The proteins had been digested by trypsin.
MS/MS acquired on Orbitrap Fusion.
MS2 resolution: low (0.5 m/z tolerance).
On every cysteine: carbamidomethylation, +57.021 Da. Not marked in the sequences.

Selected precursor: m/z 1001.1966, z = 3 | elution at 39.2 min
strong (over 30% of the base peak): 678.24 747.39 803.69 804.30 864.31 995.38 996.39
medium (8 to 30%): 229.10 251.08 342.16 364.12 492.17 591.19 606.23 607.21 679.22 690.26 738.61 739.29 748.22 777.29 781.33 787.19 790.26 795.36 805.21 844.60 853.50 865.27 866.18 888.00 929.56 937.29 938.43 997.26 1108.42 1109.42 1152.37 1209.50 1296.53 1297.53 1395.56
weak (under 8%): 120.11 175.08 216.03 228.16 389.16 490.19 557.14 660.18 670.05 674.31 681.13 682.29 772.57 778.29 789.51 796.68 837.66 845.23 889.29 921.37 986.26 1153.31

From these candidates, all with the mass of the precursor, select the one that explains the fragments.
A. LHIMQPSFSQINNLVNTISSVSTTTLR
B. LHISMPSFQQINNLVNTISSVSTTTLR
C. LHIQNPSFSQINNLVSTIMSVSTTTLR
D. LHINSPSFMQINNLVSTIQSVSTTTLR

Choice C, LHIQNPSFSQINNLVSTIMSVSTTTLR. For the b and y ions, the match counts are 11 for A, 12 for B, 23 for C and 10 for D.

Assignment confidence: near certain
Identified fragments: 120.11 -> imm(F); 175.08 -> y1; 251.08 -> b2; 364.12 -> b3; 389.16 -> y3; 490.19 -> y4; 492.17 -> b4; 591.19 -> y5; 606.23 -> b5; 607.21 -> b5 isotope; 660.18 -> y6-18; 678.24 -> y6; 679.22 -> y6 isotope; 690.26 -> b12^2; 747.39 -> b13^2; 777.29 -> y7; 778.29 -> y7 isotope; 790.26 -> b7; 795.36 -> b14-17^2 or b14-18^2; 804.30 -> b14^2; 853.50 -> b15^2; 864.31 -> y8; 865.27 -> y8 isotope; 888.00 -> b16-18^2; 937.29 -> b8; 938.43 -> b17-18^2; 995.38 -> y9; 996.39 -> y9 isotope; 1108.42 -> y10; 1109.42 -> y10 isotope; 1152.37 -> b10; 1153.31 -> b10 isotope; 1209.50 -> y11; 1296.53 -> y12; 1297.53 -> y12 isotope; 1395.56 -> y13